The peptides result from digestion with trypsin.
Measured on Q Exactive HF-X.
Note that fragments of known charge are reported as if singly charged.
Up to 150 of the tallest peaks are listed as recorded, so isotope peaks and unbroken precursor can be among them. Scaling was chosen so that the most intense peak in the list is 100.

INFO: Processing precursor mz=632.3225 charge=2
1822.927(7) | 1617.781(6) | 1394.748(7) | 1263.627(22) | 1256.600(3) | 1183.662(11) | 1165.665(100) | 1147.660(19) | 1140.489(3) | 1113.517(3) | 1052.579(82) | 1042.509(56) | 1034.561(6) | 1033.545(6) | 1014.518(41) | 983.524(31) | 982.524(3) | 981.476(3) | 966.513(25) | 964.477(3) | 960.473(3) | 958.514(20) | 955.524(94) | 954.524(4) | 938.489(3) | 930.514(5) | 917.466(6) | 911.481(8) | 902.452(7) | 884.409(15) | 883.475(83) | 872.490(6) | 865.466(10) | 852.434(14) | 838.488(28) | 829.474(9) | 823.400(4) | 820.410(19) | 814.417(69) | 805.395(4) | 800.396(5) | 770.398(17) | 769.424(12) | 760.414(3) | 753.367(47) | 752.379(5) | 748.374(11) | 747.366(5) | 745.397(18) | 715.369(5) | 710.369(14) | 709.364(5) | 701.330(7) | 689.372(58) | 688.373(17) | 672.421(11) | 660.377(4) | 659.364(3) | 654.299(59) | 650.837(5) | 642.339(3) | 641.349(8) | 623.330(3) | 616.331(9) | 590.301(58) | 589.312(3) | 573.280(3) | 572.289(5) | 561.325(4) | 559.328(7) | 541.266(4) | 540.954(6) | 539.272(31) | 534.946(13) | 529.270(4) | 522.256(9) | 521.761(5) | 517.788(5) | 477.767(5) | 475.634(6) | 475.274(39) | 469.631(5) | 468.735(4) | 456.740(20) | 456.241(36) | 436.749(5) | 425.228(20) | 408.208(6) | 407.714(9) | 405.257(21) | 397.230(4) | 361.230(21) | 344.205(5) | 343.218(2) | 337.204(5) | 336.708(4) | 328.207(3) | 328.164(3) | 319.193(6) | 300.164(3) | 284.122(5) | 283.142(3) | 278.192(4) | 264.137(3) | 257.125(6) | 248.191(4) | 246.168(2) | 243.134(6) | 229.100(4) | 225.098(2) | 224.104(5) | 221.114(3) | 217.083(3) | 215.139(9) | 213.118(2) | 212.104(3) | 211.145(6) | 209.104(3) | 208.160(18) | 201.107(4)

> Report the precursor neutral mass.
Taking the proton mass 1.00728 off the m/z and then multiplying by 2 gives 1262.630 Da.

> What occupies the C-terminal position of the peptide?
K, that is, lysine.

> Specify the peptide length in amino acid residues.
10 residues.

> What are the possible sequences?
* IPT(ph)R(+6)PFEEGK(+4) (very strong)

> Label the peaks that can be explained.
y(2)+ (208.16), b(2)+ (211.15), y(3)-H2O+ (319.19), y(3)+ (337.20), y(7)++ (436.75), y(6)+ (710.37), b(7)-H3PO4+ (829.47), y(7)+ (872.49), y(8)-H3PO4+ (955.52), b(8)-H3PO4+ (958.51), y(9)-H3PO4+ (1052.58), b(9)+ (1113.52)